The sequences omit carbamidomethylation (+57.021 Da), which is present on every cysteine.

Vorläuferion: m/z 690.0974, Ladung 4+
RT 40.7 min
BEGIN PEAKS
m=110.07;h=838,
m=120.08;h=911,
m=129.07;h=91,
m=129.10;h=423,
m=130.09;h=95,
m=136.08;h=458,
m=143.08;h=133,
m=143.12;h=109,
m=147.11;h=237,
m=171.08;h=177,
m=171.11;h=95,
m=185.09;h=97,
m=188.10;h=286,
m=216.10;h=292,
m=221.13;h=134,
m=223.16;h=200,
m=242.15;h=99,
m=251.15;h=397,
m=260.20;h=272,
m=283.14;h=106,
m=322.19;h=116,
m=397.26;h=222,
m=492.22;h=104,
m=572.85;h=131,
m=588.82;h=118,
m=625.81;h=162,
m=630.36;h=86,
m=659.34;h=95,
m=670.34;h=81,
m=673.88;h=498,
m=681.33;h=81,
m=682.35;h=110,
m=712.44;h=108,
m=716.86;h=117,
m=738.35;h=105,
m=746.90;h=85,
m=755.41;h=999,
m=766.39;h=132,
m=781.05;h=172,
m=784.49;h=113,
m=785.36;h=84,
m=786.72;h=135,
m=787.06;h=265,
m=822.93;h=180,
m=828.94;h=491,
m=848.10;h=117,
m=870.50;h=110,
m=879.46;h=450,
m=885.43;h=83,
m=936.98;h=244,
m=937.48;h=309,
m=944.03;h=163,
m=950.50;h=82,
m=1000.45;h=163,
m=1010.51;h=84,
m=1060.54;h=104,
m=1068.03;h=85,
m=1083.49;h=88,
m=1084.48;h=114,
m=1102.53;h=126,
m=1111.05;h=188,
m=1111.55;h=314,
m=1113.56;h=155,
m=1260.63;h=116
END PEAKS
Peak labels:
147.11 → y1
260.20 → y2
397.26 → y3
712.44 → y6
572.85 → y9++
630.36 → y10++
673.88 → y11++
755.41 → y12++
828.94 → y13++
879.46 → y14++
936.98 → y15++
1010.51 → y16++
1111.05 → y18++
786.72 → y19+++
848.10 → y21+++
216.10 → b2
738.35 → b7
885.43 → b8
1000.45 → b9
129.10 → y1-H2O
130.09 → y1-NH3
1102.53 → y18-NH3++
492.22 → b9-NH3++
1083.49 → b10-H2O
188.10 → a2
223.16 → LH-CO internal
251.15 → LH internal
322.19 → ALH internal
110.07 → Imm-H
120.08 → Imm-F
136.08 → Imm-Y
787.06 → y19+++ M+1
937.48 → y15++ M+1
1111.55 → y18++ M+1
Candidates:
- NTALHSNFDTFYSDRYLTTLHLK (0.99)
Theoretical neutral mass: 2756.3558 Da

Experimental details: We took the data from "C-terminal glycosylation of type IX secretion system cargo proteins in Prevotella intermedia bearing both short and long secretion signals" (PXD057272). Species of origin: Prevotella intermedia ATCC 25611 = DSM 20706. Sample conditions: strain: ATCC 25611; medium: brain-heart infusion and tryptic soy broth with hemin, vitamin K and cysteine; time: 24 h growth. Digestion protease: trypsin. These spectra were measured on Orbitrap Fusion Lumos.